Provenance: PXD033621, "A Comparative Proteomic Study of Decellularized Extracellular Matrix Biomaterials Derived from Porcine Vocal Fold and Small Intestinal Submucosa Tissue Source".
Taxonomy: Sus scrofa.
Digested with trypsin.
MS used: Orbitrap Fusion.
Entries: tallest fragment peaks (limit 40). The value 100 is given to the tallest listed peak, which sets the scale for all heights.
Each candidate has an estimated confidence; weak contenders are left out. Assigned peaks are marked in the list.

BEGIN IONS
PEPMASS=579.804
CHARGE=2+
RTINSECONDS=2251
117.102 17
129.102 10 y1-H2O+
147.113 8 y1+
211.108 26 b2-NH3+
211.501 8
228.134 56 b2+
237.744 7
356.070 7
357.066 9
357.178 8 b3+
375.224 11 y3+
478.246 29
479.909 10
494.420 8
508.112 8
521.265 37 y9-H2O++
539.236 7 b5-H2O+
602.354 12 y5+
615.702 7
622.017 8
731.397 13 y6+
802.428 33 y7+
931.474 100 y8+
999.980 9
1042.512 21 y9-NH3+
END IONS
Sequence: VQEAENLLDK - very strong, 99%
Modified residues: none | Monoisotopic mass: 1157.5928 Da | Share of listed intensity explained: 73% | Neutral mass: 1157.593 Da | Stretches of unproven order: V1-Q2, N6-L7, L8-D9